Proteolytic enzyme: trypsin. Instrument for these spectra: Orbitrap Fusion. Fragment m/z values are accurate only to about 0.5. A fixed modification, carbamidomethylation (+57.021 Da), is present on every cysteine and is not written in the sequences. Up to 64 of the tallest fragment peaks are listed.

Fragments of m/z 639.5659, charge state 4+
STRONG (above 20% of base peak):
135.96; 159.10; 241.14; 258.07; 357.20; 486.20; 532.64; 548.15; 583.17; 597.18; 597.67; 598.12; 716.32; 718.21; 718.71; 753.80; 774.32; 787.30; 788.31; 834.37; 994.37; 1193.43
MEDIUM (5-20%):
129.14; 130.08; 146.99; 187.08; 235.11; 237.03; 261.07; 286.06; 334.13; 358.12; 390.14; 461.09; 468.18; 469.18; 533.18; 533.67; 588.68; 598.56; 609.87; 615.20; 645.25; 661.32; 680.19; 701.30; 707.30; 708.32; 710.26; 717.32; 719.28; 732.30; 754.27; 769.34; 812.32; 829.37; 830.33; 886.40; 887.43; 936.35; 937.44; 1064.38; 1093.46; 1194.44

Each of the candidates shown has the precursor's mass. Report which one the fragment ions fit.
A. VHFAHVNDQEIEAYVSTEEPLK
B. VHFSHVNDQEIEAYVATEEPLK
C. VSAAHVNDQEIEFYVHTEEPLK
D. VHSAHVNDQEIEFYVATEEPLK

B. Per candidate, the matched b and y ions number 11 for A, 17 for B, 8 for C and 12 for D.

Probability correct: 0.99
Identified fragments:
146.99  y(1) +K
357.20  y(3) +PL
486.20  y(4) +E
615.20  y(5) +E
716.32  y(6) +T
787.30  y(7) +A
886.40  y(8) +V
237.03  b(2) +VH
707.30  b(6)
936.35  b(8) +ND
1064.38  b(9) +Q
532.64  b(9) 2+
1193.43  b(10) +E
597.18  b(10) 2+
718.71  b(12) 2+ +IE
753.80  b(13) 2+ +A
468.18  y(4)-H2O
769.34  y(7)-H2O
469.18  y(4)-NH3 or b(8) 2+
135.96  immonium Y
358.12  y(3) 13C
717.32  y(6) 13C
788.31  y(7) 13C
887.43  y(8) 13C
937.44  b(8) 13C
1194.44  b(10) 13C